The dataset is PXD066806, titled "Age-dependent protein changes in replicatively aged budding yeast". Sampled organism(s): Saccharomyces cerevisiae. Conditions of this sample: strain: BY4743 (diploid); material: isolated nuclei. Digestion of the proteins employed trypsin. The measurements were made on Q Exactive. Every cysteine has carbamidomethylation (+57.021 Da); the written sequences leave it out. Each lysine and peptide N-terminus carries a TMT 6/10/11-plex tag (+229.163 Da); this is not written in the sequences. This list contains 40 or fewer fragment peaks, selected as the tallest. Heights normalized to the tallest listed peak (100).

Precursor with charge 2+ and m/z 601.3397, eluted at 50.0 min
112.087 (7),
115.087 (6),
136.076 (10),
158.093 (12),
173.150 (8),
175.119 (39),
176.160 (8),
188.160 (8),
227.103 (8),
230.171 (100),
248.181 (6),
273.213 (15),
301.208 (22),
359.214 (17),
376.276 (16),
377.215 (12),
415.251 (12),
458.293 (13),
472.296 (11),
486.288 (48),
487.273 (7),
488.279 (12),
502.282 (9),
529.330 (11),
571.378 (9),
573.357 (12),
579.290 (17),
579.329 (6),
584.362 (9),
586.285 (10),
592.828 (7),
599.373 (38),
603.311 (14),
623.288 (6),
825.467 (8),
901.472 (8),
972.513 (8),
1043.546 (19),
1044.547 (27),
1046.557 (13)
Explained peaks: 175.119 (y1), 377.215 (y3), 603.311 (y5), 901.472 (y8), 301.208 (b1), 415.251 (b2), 486.288 (b3), 599.373 (b4), 825.467 (b6), 158.093 (y1-NH3), 586.285 (y5-NH3), 273.213 (a1), 458.293 (a3), 571.378 (a4), 592.828 (parent-NH3++), 227.103 (int. PE), 112.087 (R-NH3 immonium), 230.171 (tag ion)
Best hit: ANALPETTR
Probability: 99%
Modifications: only the fixed ones
Chemical formula: C48[13C]4H89N14[15N]O17
Calculated mass: 1200.6665 Da
Error: -1.4 ppm
Matched intensity: 61%
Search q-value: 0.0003
Protein: Carboxypeptidase S (CPS1, P27614)
Residues: 404-412
Organism: Saccharomyces cerevisiae
Precursor neutral mass: 1200.665 Da
Residues whose order the peaks leave open: P5-E6